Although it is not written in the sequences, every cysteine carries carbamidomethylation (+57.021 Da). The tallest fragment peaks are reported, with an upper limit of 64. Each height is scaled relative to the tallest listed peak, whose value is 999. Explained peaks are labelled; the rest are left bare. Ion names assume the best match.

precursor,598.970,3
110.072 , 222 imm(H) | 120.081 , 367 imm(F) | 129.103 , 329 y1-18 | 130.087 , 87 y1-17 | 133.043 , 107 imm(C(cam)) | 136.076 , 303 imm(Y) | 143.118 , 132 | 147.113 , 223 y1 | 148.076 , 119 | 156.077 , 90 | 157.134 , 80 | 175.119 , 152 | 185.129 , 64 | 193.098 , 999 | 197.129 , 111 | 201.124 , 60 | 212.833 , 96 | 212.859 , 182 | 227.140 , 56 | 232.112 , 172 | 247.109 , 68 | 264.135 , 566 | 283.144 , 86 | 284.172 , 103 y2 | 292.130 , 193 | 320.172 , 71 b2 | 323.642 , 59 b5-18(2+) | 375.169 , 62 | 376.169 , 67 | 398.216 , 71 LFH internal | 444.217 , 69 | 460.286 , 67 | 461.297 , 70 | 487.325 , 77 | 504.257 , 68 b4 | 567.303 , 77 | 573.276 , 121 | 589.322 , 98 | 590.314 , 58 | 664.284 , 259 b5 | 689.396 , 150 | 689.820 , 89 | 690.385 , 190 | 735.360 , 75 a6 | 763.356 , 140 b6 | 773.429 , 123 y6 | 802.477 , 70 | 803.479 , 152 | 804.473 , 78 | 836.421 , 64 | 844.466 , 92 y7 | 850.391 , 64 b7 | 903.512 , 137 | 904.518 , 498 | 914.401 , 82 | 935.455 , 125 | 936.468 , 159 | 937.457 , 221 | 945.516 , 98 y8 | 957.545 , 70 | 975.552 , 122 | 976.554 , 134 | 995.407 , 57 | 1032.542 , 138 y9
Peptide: RYPSCVSTATQLFHK
Probability: 99%
Modified residues: only the fixed ones; Formula: C79H123N23O23S; Monoisotopic mass: 1793.8883 Da; Matched intensity: 32%; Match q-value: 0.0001; Source protein: Aminopeptidase (erap1a, A0A8M3AWF2); Position in protein: 733-747; Organism: Danio rerio; Precursor neutral mass: 1793.888 Da; Order not fixed by the main ion series: R1-Y2, P3-S4, T10-F13

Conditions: Taxonomy: Danio rerio. Experimental condition: material: gastrointestinal tract. Enzyme: trypsin. How were the spectra acquired? On Q Exactive HF, using HCD.